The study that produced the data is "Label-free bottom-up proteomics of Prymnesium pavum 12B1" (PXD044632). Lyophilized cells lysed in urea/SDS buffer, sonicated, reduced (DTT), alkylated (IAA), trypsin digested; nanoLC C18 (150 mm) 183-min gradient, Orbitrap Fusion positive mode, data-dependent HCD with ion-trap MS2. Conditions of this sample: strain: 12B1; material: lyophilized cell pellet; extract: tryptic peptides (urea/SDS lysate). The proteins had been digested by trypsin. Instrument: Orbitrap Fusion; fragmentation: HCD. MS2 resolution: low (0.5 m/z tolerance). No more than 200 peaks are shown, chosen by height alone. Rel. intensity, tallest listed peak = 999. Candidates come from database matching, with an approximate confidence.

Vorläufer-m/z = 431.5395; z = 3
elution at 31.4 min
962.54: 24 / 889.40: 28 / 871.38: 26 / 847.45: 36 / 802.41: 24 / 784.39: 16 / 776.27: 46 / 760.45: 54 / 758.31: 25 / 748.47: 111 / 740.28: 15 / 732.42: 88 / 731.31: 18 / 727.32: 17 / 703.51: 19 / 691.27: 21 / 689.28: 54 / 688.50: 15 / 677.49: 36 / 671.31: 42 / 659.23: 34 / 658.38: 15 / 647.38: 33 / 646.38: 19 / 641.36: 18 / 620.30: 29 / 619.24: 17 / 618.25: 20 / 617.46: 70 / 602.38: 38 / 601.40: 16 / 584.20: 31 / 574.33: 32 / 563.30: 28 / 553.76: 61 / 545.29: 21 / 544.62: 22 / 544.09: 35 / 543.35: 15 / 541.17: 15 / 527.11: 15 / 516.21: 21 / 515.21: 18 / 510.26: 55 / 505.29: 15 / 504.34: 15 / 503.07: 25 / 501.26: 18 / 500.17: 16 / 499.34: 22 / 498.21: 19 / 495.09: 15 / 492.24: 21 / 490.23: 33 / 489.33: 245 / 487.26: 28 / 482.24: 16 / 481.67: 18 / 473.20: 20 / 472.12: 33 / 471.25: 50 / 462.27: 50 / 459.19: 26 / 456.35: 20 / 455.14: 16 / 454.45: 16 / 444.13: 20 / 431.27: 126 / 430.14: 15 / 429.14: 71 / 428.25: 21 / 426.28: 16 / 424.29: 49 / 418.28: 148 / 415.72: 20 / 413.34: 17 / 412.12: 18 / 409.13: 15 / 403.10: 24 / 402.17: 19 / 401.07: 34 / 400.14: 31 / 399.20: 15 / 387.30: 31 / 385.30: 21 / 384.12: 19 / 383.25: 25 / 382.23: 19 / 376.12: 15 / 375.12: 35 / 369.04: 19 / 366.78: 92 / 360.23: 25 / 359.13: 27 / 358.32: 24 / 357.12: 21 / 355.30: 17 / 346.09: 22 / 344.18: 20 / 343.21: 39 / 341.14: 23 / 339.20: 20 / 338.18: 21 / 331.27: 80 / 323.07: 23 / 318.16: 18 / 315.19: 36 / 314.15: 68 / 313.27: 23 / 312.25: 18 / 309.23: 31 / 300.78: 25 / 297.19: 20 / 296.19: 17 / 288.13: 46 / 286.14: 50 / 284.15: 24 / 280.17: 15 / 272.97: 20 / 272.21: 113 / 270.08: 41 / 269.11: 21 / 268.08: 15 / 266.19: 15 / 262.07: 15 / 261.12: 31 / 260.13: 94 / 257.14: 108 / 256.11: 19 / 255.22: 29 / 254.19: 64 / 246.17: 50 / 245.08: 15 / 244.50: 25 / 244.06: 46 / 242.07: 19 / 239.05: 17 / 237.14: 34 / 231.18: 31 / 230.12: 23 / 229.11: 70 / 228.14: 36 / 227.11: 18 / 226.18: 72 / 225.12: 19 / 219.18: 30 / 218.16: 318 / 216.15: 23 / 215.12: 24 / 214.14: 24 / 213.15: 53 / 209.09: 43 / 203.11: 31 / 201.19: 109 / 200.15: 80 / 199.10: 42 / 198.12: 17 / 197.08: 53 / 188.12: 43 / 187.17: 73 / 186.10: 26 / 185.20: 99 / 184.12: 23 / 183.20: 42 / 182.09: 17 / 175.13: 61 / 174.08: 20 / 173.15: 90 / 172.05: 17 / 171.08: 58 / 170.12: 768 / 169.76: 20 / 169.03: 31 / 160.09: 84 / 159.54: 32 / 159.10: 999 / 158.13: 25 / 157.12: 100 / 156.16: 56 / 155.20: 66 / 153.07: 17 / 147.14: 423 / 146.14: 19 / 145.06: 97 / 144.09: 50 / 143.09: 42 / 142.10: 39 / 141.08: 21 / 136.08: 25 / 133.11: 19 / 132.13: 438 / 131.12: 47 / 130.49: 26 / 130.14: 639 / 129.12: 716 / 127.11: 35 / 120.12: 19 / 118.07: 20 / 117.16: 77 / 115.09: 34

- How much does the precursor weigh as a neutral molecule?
  Mass (neutral) 1291.597 Da, computed as (m/z − 1.00728) × 3.

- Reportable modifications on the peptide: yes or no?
  No modification to report.

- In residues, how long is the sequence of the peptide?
  Number of residues: 12.

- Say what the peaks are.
  y1-18 129.12, y1 147.14, imm(W) 159.10, y2-17 201.19, y2 218.16, a2 246.17, b2-17 257.14, y3 331.27, y7^2 366.78, y4 418.28, y5 489.33, y5 13C 490.23, y6 617.46, y7 732.42, y8 847.45

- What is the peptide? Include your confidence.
  1. WSGDDDKASLAK (99%)

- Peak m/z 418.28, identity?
  What appears at m/z 418.28 is y4, namely the last 4 residues (SLAK), charge 1+.